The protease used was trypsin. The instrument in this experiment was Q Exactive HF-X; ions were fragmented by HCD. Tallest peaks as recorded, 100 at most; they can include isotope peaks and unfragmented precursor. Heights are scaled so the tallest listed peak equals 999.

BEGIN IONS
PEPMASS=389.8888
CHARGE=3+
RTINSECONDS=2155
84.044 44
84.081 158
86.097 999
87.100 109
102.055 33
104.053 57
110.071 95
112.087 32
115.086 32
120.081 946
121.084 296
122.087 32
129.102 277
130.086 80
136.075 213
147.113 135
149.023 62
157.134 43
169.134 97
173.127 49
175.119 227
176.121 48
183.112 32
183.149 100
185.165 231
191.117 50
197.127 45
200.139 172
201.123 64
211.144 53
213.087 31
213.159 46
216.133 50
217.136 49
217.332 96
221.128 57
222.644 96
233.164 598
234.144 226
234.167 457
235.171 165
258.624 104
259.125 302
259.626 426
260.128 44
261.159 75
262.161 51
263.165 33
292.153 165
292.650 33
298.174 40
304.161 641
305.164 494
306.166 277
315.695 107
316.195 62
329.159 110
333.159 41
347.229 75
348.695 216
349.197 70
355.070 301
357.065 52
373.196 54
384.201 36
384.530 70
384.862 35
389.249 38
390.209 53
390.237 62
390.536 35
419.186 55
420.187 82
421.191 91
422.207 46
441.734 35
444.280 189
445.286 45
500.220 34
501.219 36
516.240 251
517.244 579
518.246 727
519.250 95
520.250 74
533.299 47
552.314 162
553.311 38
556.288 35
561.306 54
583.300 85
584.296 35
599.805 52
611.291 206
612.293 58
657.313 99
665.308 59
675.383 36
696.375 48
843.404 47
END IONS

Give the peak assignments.
147.113: y1 +K
234.144: y2 +S
347.229: y3 +I
444.280: y4 +P
222.644: y4²⁺
611.291: b5
129.102: y1-H2O
130.086: y1-NH3
216.133: y2-H2O
583.300: a5
84.081: imm K-NH3
86.097: imm L/I
112.087: imm R-NH3
136.075: imm Y
87.100: imm L/I 13C
445.286: y4 13C
612.293: b5 13C

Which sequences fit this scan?
YGRAYIPISK
Estimated confidence: 0.99